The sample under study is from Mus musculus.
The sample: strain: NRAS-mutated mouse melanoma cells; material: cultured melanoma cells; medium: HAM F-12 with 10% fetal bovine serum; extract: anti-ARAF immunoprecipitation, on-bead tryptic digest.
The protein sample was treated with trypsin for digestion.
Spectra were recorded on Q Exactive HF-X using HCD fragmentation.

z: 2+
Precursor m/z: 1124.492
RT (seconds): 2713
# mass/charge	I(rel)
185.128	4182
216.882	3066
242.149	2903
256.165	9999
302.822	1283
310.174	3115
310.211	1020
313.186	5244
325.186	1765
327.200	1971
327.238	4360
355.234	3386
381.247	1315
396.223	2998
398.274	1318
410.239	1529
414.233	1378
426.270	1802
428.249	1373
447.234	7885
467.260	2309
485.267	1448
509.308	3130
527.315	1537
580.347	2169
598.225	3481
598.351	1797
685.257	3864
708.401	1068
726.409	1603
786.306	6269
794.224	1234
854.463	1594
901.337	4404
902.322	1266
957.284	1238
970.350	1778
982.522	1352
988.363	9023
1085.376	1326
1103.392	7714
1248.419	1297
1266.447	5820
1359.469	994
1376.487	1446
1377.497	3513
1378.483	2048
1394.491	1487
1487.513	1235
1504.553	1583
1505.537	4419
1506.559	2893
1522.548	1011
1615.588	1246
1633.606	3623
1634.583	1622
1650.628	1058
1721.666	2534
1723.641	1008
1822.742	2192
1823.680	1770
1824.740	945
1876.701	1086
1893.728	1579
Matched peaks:
310.174 → y2 +YK
447.234 → y3 +H
598.225 → y4 +C[+47.9847]
685.257 → y5 +S
786.306 → y6 +T
901.337 → y7 +D
988.363 → y8 +S
1103.392 → y9 +D
1266.447 → y10 +Y
1394.491 → y11 +Q
1522.548 → y12 +Q
1650.628 → y13 +Q
1721.666 → y14 +A
1893.728 → y16 +AT
185.128 → b2 +IA
256.165 → b3 +A
355.234 → b4 +V
426.270 → b5 +A
527.315 → b6 +T
598.351 → b7 +A
726.409 → b8 +Q
854.463 → b9 +Q
982.522 → b10 +Q
970.350 → y8-H2O
1085.376 → y9-H2O
1376.487 → y11-H2O
1377.497 → y11-NH3
1504.553 → y12-H2O
1505.537 → y12-NH3
1633.606 → y13-NH3
1876.701 → y16-NH3
509.308 → b6-H2O
580.347 → b7-H2O
708.401 → b8-H2O
327.238 → a4
398.274 → a5
242.149 → internal AAV
313.186 → internal AAVA
Peptide call: IAAVATAQQQYDSDTSC[+47.9847]HYK
Conf.: 90%
Elemental formula: C93H142N26O37S | Monoisotopic mass: 2246.9750 Da | Matched intensity: 75% | Cleavages seen: 17 of 19 | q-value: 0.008 | Source protein: HECT domain E3 ubiquitin protein ligase 4 (Hectd4, E9Q2E4) | Residues: 2615-2634 | Protein's organism: Mus musculus | Observed mass: 2246.969 Da | Order not shown by the fragments: I1-A2, Y19-K20